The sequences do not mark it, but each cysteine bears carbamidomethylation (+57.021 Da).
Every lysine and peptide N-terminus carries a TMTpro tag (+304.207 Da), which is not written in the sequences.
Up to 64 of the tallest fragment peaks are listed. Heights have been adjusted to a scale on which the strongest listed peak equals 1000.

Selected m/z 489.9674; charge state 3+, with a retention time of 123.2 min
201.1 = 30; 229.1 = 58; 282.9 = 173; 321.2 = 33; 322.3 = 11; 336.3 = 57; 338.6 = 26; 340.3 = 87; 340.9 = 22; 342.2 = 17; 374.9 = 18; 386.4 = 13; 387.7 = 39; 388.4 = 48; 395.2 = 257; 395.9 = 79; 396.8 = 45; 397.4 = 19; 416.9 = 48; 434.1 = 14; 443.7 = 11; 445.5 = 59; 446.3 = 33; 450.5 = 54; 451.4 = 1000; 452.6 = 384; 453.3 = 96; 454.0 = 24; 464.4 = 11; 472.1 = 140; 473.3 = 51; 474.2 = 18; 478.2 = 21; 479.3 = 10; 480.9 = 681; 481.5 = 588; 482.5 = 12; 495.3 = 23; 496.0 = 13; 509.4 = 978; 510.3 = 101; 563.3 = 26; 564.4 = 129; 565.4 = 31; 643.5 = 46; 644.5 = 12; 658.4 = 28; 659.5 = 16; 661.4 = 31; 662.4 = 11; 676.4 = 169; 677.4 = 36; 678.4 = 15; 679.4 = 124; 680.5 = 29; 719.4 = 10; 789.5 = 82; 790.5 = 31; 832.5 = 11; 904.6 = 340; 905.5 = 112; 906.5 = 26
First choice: EELLDIK - strong
Mods: only the fixed ones
Molecular formula: C54[13C]14H116N10[15N]4O20
Theoretical neutral mass: 1466.8841 Da
Intensity explained: 59%
Bonds covered: 5 of 6
Precursor neutral mass: 1466.880 Da
Residues the ladder does not order: E1-E2
Fragment annotation:
201.1 = 30 (unassigned); 229.1 = 58 (unassigned); 282.9 = 173 (y2^2); 321.2 = 33 (unassigned); 322.3 = 11 (unassigned); 336.3 = 57 (unassigned); 338.6 = 26 (unassigned); 340.3 = 87 (y3^2); 340.9 = 22 (unassigned); 342.2 = 17 (unassigned); 374.9 = 18 (unassigned); 386.4 = 13 (unassigned); 387.7 = 39 (unassigned); 388.4 = 48 (unassigned); 395.2 = 257 (b4^2); 395.9 = 79 (unassigned); 396.8 = 45 (unassigned); 397.4 = 19 (unassigned); 416.9 = 48 (unassigned); 434.1 = 14 (unassigned); 443.7 = 11 (unassigned); 445.5 = 59 (unassigned); 446.3 = 33 (unassigned); 450.5 = 54 (unassigned); 451.4 = 1000 (y1); 452.6 = 384 (y1 M+1); 453.3 = 96 (unassigned); 454.0 = 24 (unassigned); 464.4 = 11 (unassigned); 472.1 = 140 (unassigned); 473.3 = 51 (unassigned); 474.2 = 18 (unassigned); 478.2 = 21 (unassigned); 479.3 = 10 (unassigned); 480.9 = 681 (unassigned); 481.5 = 588 (unassigned); 482.5 = 12 (unassigned); 495.3 = 23 (unassigned); 496.0 = 13 (unassigned); 509.4 = 978 (b6^2); 510.3 = 101 (unassigned); 563.3 = 26 (b2); 564.4 = 129 (y2); 565.4 = 31 (y2 M+1); 643.5 = 46 (unassigned); 644.5 = 12 (unassigned); 658.4 = 28 (b3-H2O); 659.5 = 16 (unassigned); 661.4 = 31 (y3-H2O); 662.4 = 11 (y3-H2O M+1); 676.4 = 169 (b3); 677.4 = 36 (b3 M+1); 678.4 = 15 (unassigned); 679.4 = 124 (y3); 680.5 = 29 (y3 M+1); 719.4 = 10 (unassigned); 789.5 = 82 (b4); 790.5 = 31 (b4 M+1); 832.5 = 11 (unassigned); 904.6 = 340 (b5); 905.5 = 112 (unassigned); 906.5 = 26 (unassigned)

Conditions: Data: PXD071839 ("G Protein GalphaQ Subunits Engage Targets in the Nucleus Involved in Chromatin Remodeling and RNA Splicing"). The sample was taken from Homo sapiens. Experimental condition: strain: HEK293A; material: cells; extract: streptavidin pulldown of biotinylated proteins; multiplexed conditions: Galphaq(Q209L)-TurboID, Galphaq(wild type)-TurboID, TurboID-CaaX control. Digestion was done with trypsin. How were the spectra acquired? On Orbitrap Fusion, using CID. Fragment tolerance: 0.5 m/z.